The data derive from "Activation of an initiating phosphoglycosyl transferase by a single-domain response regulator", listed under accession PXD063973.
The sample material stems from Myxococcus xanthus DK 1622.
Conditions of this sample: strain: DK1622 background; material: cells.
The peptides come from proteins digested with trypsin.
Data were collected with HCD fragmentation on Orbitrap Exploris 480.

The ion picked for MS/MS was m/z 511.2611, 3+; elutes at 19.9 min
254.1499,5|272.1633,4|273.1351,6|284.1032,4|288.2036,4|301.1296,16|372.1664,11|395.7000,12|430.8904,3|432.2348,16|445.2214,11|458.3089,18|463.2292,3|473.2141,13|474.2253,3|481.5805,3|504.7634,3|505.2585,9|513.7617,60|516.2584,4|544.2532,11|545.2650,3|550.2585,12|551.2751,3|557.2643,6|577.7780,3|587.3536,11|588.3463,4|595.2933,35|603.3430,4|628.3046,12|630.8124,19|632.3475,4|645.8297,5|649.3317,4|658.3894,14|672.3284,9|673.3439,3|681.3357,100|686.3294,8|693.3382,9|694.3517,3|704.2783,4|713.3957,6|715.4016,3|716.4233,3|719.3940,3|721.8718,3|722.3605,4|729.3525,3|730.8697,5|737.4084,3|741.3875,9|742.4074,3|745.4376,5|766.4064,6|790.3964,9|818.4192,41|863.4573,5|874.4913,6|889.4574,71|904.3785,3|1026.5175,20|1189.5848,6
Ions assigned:
288.2036	y(2)
458.3089	y(4)
587.3536	y(5)
658.3894	y(6)
818.4192	y(7)
889.4574	y(8)
1026.5175	y(9)
513.7617	y(9)^2+
1189.5848	y(10)
595.2933	y(10)^2+
630.8124	y(11)^2+
681.3357	y(12)^2+
730.8697	y(13)^2+
272.1633	b(3)
473.2141	b(9)^2+
672.3284	y(12)-H2O^2+
721.8718	y(13)-H2O^2+
722.3605	y(13)-NH3^2+
254.1499	b(3)-H2O
505.2585	precursor-H2O^3+
273.1351	int. YH-CO
301.1296	int. YH
372.1664	int. AYH
Top hit: AVTAYHAC[+57.0215]AEGLLR, probability 99%
Theoretical neutral mass: 1530.7613 Da
Explained intensity: 68%
Backbone bonds with an ion: 11 of 13
Protein's organism: Myxococcus xanthus